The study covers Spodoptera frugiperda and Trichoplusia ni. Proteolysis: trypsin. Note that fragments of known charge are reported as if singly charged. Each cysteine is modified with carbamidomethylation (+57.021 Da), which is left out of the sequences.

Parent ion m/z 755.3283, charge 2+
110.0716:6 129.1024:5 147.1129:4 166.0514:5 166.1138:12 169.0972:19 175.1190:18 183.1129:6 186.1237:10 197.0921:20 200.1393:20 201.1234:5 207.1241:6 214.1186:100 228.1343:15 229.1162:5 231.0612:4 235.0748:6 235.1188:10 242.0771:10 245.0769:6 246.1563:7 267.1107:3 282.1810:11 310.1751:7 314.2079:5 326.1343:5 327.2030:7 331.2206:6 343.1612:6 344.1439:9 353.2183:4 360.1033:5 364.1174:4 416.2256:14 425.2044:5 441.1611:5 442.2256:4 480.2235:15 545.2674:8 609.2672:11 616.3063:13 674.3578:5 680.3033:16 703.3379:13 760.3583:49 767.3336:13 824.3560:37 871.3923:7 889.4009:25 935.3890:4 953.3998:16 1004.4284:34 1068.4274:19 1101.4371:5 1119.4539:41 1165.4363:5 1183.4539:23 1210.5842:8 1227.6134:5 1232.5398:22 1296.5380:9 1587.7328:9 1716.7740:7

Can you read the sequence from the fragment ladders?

In neutral form, the 2+ precursor at m/z 755.3283 has a mass of 1508.642 Da.

y series read C-terminus first; origin at water plus a proton (19.018):
y1 175.1190: +156.1012 = R
y2 246.1563: +71.0373 = A
y4 480.2235: +234.0672 = maybe M(+15.99) + S; order not shown
y5 609.2672: +129.0437 = E
y6 680.3033: +71.0361 = A
y7 767.3336: +87.0303 = S
y8 824.3560: +57.0224 = G
y9 953.3998: +129.0438 = E
y10 1068.4274: +115.0276 = D
y11 1183.4539: +115.0265 = D
y12 1296.5380: +113.0841 = L/I
Between the last y ion and the whole peptide (MH+): 213.11 = maybe G + R, or N + V; order not shown

b ions: N-terminus first, starting mass one proton (1.007):
b2 214.1186: +213.1113 = maybe G + R, or N + V; order not shown
b3 327.2030: +113.0844 = L/I
b4 442.2256: +115.0226 = D

The steps fix [gap 213.1113]LDDEGSAE[gap 234.0672]AR, where a mass stands for residues that they leave open. Read L as L or I.

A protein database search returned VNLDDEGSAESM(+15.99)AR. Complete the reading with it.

VN accounts for the 213.1113 gap (calc. 213.111).
SM(+15.99) accounts for the 234.0672 gap (calc. 234.067).
Its calculated mass is 1508.641 Da, and the precursor gives 1508.642.

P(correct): 0.99
Interpreted peaks: y1 175.1190 | y2 246.1563 | y4 480.2235 | y5 609.2672 | y6 680.3033 | y7 767.3336 | y8 824.3560 | y9 953.3998 | y10 1068.4274 | y11 1183.4539 | y12 1296.5380 | b2 214.1186 | b3 327.2030 | b4 442.2256 | y4-CH4SO 416.2256 | y5-CH4SO 545.2674 | y6-CH4SO 616.3063 | y7-CH4SO 703.3379 | y8-CH4SO 760.3583 | y9-CH4SO 889.4009 | y9-H2O 935.3890 | y10-CH4SO 1004.4284 | y11-CH4SO 1119.4539 | y11-H2O 1165.4363 | y12-CH4SO 1232.5398 | b2-NH3 197.0921 | b3-NH3 310.1751 | b4-NH3 425.2044 | a2 186.1237 | int(NL-CO) 200.1393 | int(LD-CO) 201.1234 | int(NL) 228.1343 | int(LD) 229.1162 | int(DD) 231.0612 | int(SM(+15.99)) 235.0748 | int(DE) 245.0769 | int(NLD) 343.1612 | int(LDD) 344.1439 | int(DDE) 360.1033 | int(ESM(+15.99)) 364.1174